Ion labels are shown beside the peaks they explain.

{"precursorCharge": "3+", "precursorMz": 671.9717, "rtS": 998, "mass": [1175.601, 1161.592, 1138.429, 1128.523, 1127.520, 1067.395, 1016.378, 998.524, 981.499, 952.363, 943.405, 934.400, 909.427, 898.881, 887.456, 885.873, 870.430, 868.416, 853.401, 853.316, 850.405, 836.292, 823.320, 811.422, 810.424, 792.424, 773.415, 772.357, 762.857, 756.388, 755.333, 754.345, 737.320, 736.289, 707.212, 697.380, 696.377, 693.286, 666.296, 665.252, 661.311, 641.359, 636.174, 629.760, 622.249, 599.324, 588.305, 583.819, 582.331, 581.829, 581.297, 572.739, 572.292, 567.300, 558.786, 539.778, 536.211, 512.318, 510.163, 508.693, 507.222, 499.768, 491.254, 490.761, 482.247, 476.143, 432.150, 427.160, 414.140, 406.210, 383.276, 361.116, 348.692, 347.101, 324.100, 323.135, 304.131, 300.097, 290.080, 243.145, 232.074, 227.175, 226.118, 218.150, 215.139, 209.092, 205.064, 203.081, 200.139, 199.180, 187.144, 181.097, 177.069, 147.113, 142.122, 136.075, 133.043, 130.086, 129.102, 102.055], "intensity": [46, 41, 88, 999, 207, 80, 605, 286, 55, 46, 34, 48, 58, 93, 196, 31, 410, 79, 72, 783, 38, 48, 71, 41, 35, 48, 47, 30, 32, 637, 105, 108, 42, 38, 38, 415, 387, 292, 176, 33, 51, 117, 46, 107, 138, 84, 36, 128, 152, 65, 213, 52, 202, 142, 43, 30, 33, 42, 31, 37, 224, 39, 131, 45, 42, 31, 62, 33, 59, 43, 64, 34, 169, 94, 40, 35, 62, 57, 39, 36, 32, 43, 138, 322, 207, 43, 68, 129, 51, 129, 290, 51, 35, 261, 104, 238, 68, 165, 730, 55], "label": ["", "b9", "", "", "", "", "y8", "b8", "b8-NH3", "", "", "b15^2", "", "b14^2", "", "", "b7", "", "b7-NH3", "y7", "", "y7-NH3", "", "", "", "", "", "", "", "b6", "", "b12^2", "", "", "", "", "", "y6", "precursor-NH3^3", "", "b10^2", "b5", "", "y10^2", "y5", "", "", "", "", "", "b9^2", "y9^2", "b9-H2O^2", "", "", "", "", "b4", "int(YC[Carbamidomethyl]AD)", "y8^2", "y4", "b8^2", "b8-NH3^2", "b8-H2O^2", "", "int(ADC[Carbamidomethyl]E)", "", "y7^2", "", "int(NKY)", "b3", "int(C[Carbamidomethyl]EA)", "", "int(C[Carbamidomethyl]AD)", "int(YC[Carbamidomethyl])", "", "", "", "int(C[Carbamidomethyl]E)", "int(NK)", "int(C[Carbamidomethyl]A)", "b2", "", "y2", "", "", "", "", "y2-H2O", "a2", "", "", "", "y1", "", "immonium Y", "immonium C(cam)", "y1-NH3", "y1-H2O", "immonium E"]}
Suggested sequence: LLREEDNKYC[Carbamidomethyl]ADC[Carbamidomethyl]EAK
Confidence: almost certain, 99%
Share of listed intensity explained: 58%
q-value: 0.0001
Source protein: Stromal membrane-associated protein 1 (SMAP1, Q8IYB5)
Measured neutral mass: 2012.893 Da

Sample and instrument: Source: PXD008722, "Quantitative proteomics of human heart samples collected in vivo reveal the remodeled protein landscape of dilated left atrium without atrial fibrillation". Material from Homo sapiens was analysed. Experimental condition: material: right atrium biopsy; clinical group: mitral valve regurgitation; fraction: 3. Protein cleavage by trypsin. Acquisition: HCD on Q Exactive.